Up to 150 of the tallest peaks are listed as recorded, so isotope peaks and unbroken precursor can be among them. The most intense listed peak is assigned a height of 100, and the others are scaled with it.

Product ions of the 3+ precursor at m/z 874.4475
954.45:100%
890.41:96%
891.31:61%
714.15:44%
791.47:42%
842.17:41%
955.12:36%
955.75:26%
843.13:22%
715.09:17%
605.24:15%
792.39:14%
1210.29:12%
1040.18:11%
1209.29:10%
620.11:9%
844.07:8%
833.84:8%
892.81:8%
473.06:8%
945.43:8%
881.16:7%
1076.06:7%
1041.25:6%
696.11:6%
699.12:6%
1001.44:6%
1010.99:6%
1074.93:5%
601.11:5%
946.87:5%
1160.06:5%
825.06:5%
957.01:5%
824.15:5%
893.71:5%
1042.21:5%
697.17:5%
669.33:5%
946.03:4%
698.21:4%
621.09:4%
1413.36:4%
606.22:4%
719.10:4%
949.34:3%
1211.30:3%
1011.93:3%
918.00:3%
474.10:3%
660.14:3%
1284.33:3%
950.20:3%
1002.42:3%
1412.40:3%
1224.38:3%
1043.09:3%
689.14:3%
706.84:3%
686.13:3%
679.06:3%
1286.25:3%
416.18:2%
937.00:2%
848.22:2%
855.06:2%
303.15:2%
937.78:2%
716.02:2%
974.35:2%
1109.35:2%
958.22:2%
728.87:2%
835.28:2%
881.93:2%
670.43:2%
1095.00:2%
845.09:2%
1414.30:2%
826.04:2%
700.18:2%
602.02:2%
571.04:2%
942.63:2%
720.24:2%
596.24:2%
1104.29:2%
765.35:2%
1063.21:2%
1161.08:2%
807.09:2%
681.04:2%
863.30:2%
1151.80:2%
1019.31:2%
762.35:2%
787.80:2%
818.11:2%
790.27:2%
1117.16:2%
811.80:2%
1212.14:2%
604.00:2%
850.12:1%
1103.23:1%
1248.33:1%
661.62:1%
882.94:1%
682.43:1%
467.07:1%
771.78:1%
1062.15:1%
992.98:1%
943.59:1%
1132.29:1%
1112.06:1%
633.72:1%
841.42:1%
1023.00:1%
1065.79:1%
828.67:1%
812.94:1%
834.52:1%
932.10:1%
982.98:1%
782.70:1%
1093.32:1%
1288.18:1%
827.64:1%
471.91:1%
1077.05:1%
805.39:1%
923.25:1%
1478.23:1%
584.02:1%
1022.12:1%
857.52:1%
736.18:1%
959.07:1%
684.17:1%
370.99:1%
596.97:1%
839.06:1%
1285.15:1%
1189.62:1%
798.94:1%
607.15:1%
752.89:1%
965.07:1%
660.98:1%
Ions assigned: 416.18 y3 | 473.06 y4 | 474.10 y4 isotope | 601.11 b5 | 602.02 b5 isotope | 605.24 y10²⁺ | 620.11 y5 | 621.09 y5 isotope | 669.33 y11²⁺ | 686.13 a6 | 696.11 b6-H2O | 706.84 b12²⁺ | 714.15 b6 | 715.09 b6 isotope | 791.47 y13²⁺ | 842.17 b7 | 843.13 b7 isotope | 848.22 y7 | 890.41 y15²⁺ | 949.34 y8 | 954.45 y16²⁺ | 1001.44 b17²⁺ | 1010.99 y17²⁺ | 1040.18 b9 | 1041.25 b9 isotope | 1074.93 b18²⁺ | 1109.35 a10 | 1160.06 b20²⁺ | 1209.29 y10 | 1412.40 b12
Best candidate: IETQEIQPTPFQPYTEVFGIQR
Est. probability: 99%
Mods: none; Molecular formula: C120H181N29O37; Calculated mass: 2620.3173 Da; Error: +1.3 ppm; Share of listed intensity explained: 54%; Cleavages seen: 12 of 21; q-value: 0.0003; Measured neutral mass: 2620.321 Da; Stretches of unproven order: I1-E5, P8-T9, P10-F11, P13-Y14, E16-V17, Q21-R22

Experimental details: Cleavage enzyme: trypsin. Note that fragmentation was by CID. The fragment scans are low resolution (about ±0.5 m/z).